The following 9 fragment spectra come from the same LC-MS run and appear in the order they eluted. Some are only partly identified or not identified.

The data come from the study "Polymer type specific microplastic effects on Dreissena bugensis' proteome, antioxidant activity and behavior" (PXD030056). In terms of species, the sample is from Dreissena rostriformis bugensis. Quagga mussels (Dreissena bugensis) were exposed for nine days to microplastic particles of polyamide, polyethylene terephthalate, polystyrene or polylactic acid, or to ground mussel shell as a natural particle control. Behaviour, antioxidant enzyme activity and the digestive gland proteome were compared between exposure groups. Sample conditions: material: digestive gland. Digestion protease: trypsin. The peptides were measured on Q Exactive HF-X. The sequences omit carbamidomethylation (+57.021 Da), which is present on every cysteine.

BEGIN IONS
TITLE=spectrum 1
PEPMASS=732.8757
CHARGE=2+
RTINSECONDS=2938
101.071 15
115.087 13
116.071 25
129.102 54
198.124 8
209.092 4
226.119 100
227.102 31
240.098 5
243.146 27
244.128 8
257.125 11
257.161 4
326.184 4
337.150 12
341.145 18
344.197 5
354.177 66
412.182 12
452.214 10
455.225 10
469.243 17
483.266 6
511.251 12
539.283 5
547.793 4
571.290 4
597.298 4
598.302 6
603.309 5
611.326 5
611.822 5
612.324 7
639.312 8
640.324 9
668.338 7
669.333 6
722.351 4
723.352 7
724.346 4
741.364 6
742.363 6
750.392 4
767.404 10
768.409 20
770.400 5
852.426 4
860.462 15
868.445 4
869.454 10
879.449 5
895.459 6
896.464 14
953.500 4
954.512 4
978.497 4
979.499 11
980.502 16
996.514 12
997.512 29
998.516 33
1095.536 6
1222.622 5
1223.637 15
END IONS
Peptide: GAKPQDAVQTPQQP (very high, 99%)
Monoisotopic mass: 1463.7369 Da
Fragment annotation:
226.119	y2-H2O+
354.177	y3-H2O+
227.102	y2-NH3+
116.071	y1+
341.145	int PQD
469.243	y4+
101.071	a2+
412.182	int PQDA
511.251	int PQDAV
996.514	b10+
979.499	b10-NH3+
767.404	b8+
452.214	y4-NH3+
455.225	int QTPQ
639.312	int PQDAVQ
244.128	y2+
668.338	b7+
895.459	b9+
611.822	b12++ isotope
611.326	b12++
978.497	b10-H2O+
257.161	b3+
868.445	y8+
750.392	b8-NH3+
597.298	b6+

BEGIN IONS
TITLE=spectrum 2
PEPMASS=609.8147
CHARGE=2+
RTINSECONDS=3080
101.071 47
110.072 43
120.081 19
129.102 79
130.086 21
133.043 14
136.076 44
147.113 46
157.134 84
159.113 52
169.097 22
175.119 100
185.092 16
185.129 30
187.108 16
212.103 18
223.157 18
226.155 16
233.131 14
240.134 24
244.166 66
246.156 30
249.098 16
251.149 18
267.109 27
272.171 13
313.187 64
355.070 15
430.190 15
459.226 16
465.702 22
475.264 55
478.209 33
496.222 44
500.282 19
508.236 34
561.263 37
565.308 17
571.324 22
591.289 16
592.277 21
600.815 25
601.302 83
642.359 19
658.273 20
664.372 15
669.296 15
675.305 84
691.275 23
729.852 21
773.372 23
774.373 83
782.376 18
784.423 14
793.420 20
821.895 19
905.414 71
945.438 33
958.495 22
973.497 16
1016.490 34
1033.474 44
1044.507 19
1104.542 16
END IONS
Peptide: PGDREVAGYVR (very high, 99%)
Monoisotopic mass: 1217.6153 Da
Fragment annotation:
175.119	y1+
601.302	prec-NH3++
475.264	y8++
136.076	immonium Y
945.438	b9+
600.815	prec-H2O++
793.420	y7+
1044.507	b10+
782.376	b8+
565.308	y5+
1104.542	y10-NH3+
664.372	y6+

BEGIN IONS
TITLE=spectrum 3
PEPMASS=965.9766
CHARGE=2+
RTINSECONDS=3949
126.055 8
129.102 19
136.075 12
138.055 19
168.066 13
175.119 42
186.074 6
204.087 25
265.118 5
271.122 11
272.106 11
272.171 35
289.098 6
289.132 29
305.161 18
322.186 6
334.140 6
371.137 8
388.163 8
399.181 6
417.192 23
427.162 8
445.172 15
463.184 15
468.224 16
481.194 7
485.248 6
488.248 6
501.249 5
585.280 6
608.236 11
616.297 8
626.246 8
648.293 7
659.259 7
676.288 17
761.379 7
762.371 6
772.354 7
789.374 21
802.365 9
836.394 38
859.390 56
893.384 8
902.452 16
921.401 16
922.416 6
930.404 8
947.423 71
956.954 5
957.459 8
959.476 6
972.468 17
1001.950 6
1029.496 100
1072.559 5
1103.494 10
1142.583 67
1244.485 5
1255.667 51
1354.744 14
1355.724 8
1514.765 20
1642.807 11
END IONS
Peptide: unidentified

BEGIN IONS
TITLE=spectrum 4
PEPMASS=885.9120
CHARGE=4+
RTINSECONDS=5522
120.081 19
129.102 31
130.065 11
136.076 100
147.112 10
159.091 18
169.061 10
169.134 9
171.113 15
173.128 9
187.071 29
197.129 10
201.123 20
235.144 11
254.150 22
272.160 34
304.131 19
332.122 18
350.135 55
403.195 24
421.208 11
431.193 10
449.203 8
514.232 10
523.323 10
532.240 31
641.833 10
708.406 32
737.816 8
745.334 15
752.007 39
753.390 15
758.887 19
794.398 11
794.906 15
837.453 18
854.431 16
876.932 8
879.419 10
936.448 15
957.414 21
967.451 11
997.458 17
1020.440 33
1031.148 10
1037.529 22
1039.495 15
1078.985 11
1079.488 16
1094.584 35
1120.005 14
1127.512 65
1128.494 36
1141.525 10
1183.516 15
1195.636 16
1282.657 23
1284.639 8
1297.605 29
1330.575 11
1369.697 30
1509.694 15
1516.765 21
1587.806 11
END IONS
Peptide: EGYVTPVKDQGQCGSCWAFSSTGSLEGQTFKK selected as M+1 (very high, 98%)
Monoisotopic mass: 3538.6133 Da
Fragment annotation:
136.076	immonium Y
350.135	b3+
1094.584	y10+
708.406	y6+
129.102	y1-H2O+
532.240	b5-H2O+
1369.697	y13+
187.071	b2+
1282.657	y12+
1516.765	y14+
201.123	int VT
758.887	y14++
120.081	immonium F
837.453	y7+
159.091	immonium W
332.122	b3-H2O+
997.458	y27+++
1195.636	y11+
1039.495	y19++
1183.516	y21++
794.906	y15++ isotope
794.398	y15++
967.451	y17++
421.208	a4+
1587.806	y15+
169.061	b2-H2O+
641.833	y12++
431.193	b4-H2O+
1031.148	y28+++
197.129	int PV
523.323	y4+
147.112	y1+
169.134	int PV-CO
173.128	int VT-CO
449.203	b4+
1284.639	b12-H2O+

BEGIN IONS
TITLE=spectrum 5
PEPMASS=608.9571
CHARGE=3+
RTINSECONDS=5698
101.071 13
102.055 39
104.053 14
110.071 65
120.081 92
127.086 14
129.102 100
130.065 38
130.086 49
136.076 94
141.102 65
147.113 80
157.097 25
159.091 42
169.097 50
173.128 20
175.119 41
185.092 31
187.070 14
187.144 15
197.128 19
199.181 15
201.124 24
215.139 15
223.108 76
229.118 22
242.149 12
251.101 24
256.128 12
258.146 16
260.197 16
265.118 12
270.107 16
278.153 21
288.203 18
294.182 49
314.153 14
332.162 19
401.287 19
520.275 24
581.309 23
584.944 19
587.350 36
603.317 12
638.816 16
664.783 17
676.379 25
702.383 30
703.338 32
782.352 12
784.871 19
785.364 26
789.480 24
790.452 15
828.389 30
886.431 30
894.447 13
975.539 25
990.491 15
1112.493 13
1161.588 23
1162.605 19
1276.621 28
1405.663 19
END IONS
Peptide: APSYEDGEWLRPEFK selected as M+1 (very high, 99%)
Monoisotopic mass: 1822.8526 Da
Fragment annotation:
129.102	y1-H2O+
136.076	immonium Y
120.081	immonium F
147.113	y1+
223.108	int SY-CO
141.102	a2+
169.097	b2+
294.182	y2+
130.086	y1-NH3+
159.091	immonium W
102.055	immonium E
703.338	y11++
185.092	int PS
828.389	y13++
1276.621	y10+
975.539	y7+
157.097	int PS-CO
676.379	y5+
251.101	int SY
520.275	y4+
581.309	y9++
1161.588	y9+
584.944	y14+++
784.871	y12++
1405.663	y11+
638.816	y10++
187.070	int GE
256.128	b3+

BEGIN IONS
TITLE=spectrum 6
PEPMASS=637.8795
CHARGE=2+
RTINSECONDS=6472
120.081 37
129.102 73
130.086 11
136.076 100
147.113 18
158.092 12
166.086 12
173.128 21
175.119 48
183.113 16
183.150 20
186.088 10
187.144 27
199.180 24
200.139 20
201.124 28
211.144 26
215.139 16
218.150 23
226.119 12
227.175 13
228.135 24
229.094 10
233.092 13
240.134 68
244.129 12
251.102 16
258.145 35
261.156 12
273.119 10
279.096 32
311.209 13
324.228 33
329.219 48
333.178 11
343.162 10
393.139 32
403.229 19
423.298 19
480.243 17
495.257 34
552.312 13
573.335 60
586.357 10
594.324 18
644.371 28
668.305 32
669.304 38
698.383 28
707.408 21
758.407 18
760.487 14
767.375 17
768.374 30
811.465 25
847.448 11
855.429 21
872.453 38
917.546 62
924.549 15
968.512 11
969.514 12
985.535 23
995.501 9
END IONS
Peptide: LSGVPLLVYANK selected as M+1 (very high, 99%)
Monoisotopic mass: 1272.7442 Da
Fragment annotation:
136.076	immonium Y
129.102	y1-H2O+
240.134	b3-H2O+
917.546	y8+
258.145	b3+
495.257	y4+
324.228	int PLL
201.124	b2+
707.408	y6+
173.128	a2+
423.298	int VPLL
147.113	y1+
594.324	y5+
183.113	b2-H2O+
924.549	b9-H2O+
244.129	y2-NH3+
261.156	y2+
130.086	y1-NH3+
586.357	int PLLVY

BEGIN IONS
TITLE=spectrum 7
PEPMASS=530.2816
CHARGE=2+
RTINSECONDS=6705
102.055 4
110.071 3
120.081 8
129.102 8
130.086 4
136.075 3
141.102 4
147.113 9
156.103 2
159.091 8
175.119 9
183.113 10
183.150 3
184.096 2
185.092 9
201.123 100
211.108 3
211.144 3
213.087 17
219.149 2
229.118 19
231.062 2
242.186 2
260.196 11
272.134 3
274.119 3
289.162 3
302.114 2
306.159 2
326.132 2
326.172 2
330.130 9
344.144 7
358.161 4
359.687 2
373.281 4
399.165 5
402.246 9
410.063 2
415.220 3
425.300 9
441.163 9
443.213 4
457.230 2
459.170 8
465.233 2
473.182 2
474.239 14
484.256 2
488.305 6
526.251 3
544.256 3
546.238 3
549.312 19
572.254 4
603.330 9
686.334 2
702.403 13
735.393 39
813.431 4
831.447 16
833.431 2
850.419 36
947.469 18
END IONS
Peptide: DLEVDDILK (very high, 99%)
Monoisotopic mass: 1058.5496 Da
Fragment annotation:
201.123	a2+
229.118	b2+
831.447	y7+
702.403	y6+
260.196	y2+
147.113	y1+
330.130	int VDD
603.330	y5+
459.170	int EVDD
129.102	y1-H2O+
344.144	int EVD
488.305	y4+
813.431	y7-H2O+
130.086	y1-NH3+
373.281	y3+
443.213	int VDDI
358.161	b3+
572.254	b5+
102.055	immonium E
211.108	b2-H2O+
242.186	y2-H2O+
326.132	int EVD-H2O
457.230	b4+

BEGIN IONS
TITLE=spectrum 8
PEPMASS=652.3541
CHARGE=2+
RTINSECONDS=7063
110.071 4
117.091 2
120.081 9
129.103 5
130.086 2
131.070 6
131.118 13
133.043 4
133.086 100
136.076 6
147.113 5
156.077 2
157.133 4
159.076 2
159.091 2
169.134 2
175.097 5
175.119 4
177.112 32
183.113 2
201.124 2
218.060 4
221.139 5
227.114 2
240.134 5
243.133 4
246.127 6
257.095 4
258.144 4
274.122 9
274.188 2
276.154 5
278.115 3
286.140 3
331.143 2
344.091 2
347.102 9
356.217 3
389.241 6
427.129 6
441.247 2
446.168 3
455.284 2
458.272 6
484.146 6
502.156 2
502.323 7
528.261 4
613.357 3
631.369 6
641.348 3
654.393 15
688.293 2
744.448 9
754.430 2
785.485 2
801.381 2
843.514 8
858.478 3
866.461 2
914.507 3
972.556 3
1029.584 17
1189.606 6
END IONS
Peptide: ICGEVLELLEK selected as M+1 (very high, 99%)
Monoisotopic mass: 1301.6901 Da
Fragment annotation:
1029.584	y9+
274.122	b2+
744.448	y6+
347.102	int CGE
843.514	y7+
502.323	y4+
631.369	y5+
246.127	a2+
389.241	y3+
1189.606	y10+
147.113	y1+
129.103	y1-H2O+
276.154	y2+
133.043	immonium C(cam)
258.144	y2-H2O+
286.140	int GEV
972.556	y8+
356.217	int LEL
613.357	y5-H2O+
446.168	int CGEV
130.086	y1-NH3+
801.381	b7+
331.143	b3+
455.284	int VLEL

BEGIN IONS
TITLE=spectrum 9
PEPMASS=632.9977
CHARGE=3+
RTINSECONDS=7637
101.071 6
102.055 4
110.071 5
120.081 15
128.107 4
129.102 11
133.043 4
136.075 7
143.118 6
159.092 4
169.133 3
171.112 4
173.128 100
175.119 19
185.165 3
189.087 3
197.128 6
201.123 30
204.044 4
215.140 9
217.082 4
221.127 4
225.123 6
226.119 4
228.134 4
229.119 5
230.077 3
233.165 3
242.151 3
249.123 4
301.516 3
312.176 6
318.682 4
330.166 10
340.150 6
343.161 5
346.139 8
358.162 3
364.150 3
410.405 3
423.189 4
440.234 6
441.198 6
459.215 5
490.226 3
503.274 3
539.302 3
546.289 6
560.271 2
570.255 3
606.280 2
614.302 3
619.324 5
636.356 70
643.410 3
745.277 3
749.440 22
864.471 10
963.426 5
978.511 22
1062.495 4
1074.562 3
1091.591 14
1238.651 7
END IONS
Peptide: none found